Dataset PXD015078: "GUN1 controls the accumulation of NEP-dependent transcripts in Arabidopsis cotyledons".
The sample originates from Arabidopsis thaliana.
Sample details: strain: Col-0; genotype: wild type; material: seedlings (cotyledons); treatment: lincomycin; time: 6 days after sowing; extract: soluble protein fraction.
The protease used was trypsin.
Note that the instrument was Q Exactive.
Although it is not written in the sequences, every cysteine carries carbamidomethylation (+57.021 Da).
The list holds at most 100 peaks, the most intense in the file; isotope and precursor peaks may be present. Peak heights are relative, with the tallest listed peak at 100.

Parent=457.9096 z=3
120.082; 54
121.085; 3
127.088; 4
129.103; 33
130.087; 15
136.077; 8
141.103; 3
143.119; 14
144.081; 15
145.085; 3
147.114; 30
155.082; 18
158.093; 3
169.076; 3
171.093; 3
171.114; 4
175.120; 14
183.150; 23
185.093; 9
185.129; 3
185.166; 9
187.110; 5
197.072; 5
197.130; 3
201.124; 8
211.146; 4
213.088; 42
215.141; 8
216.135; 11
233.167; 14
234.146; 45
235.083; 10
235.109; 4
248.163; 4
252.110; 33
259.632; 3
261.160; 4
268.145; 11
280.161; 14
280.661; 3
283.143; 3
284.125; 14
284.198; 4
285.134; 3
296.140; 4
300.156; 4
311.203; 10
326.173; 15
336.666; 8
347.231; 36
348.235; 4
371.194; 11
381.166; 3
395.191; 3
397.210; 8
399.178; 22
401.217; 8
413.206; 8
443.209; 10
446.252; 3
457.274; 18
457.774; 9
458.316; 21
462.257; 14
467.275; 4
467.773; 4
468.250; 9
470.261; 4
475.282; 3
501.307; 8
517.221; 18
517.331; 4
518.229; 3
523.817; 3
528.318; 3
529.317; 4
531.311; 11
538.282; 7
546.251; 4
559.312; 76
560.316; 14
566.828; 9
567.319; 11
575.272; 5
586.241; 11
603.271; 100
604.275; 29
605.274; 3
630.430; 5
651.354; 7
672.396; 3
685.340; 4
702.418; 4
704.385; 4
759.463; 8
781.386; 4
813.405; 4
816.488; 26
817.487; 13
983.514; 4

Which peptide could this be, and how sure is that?
NHFFGPIPDLSK (almost certain, 99%)

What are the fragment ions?
  147.114 y1
  234.146 y2
  347.231 y3
  462.257 y4
  559.312 y5
  280.161 y5²⁺
  672.396 y6
  252.110 b2
  399.178 b3
  546.251 b4
  603.271 b5
  813.405 b7
  129.103 y1-H2O
  130.087 y1-NH3
  216.135 y2-H2O
  235.083 b2-NH3
  381.166 b3-H2O
  586.241 b5-NH3
  575.272 a5
  127.088 GP-CO internal
  155.082 GP internal
  183.150 PI-CO internal
  185.093 PD-CO internal
  201.124 LS internal
  211.146 PI internal
  213.088 PD internal
  285.134 HF internal
  326.173 IPD internal
  413.206 PDLS internal
  120.082 immonium F
  121.085 immonium F+i
  280.661 y5²⁺+i
  348.235 y3+i
  560.316 y5+i
  604.275 b5+i
  605.274 b5+2i

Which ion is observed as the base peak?
Ion b5 is the peak at m/z 603.271: the first 5 residues (NHFFG), charge 1+.